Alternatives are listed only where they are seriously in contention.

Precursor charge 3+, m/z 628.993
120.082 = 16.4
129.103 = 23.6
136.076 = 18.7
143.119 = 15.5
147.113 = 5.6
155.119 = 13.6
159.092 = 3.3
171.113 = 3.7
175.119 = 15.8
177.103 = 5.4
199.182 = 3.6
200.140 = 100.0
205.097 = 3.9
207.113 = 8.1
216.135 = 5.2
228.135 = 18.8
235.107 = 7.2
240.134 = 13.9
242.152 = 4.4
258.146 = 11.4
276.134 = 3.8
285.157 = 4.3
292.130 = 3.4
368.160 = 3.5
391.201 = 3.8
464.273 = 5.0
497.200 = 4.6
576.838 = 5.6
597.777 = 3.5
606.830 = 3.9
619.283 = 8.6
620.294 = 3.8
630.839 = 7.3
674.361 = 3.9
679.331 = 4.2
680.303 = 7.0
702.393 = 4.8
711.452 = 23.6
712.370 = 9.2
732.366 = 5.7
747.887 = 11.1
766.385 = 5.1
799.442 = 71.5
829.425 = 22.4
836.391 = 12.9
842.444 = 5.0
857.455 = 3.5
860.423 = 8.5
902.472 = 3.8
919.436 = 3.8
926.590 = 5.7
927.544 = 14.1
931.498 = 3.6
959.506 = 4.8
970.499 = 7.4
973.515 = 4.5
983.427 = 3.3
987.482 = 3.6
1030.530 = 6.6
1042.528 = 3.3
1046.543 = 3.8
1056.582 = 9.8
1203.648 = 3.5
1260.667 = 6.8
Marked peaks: y1 175.12, y6 702.39, y7 799.44, y8 927.54, y8++ 464.27, y9 1056.58, y10 1203.65, y11 1260.67, y11++ 630.84, y12++ 712.37, y13++ 747.89, y14++ 829.43, b2 228.14, b3 391.20, a2 200.14, GF-CO internal 177.10, GF internal 205.10, YA-CO internal 207.11, YA internal 235.11, EK-H2O internal 240.13, IQ internal 242.15, EK internal 258.15, AYG internal 292.13, YGF internal 368.16, imm F 120.08, imm Y 136.08
Likeliest peptide: [Carbamidomethyl]-GIYAYGFEKPSAIQQR
Confidence: medium
Could also be: none found
Precursor neutral mass: 1883.957 Da

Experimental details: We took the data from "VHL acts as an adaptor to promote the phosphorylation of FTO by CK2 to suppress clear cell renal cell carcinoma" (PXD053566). The material is from Homo sapiens. The proteins underwent trypsin digestion. Instrument = Q Exactive HF; fragmentation = HCD.